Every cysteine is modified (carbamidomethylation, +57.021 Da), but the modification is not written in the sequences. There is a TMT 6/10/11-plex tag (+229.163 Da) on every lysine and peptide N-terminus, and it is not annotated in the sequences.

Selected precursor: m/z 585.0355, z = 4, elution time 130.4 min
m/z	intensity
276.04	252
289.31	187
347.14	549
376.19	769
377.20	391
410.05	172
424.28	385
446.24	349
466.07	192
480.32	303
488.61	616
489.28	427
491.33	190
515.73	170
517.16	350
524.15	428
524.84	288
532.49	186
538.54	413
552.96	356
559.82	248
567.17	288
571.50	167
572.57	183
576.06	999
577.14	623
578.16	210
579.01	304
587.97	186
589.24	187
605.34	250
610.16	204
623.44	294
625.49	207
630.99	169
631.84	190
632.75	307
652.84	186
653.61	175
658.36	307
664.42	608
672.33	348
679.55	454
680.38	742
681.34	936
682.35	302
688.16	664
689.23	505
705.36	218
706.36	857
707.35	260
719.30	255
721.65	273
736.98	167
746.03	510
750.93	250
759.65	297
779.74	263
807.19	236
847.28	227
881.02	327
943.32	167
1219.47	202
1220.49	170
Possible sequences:
#1 DFLNQEGADPDSIEMVATR, 99%
Calculated mass: 2336.1157 Da | Mass error: -1.2 ppm | Share of listed intensity explained: 29% | Source protein: Laminin subunit beta-2 (LAMB2, P55268) | Position in protein: 1521-1539 | Species: Homo sapiens | Measured neutral mass: 2336.113 Da | Order taken from the database: D1-L3, A8-D9, P10-I13, T18-R19
Fragment annotation:
276.04	y2
289.31	y5++
347.14	y3
446.24	y4
559.82	y10++
605.34	b3
610.16	b9++
652.84	y12++
681.34	y13++
706.36	y6
707.35	y6 iso1
719.30	b4
736.98	y14-H2O++
746.03	y14++
750.93	b12-H2O++
847.28	b5
881.02	b14++
1219.47	b9
1220.49	b9 iso1

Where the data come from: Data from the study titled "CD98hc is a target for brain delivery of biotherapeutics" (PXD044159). The sample derives from Homo sapiens. The study engineers an Fc-based transport vehicle binding CD98hc (SLC3A2) to carry antibodies across the blood-brain barrier, and characterises its kinetics and biodistribution in knock-in mice and cynomolgus monkeys. These runs are TMT-multiplexed proteomics of isolated brain vessels (capillaries), likely used to profile membrane transporter targets such as CD98hc at the blood-brain barrier. The runs are two TMT sets, each split into 8 high-pH fractions. Cleavage enzyme: trypsin. Tandem mass spectra were obtained on Orbitrap Fusion by means of CID fragmentation. Fragments were measured at unit resolution, so match them within 0.5 m/z.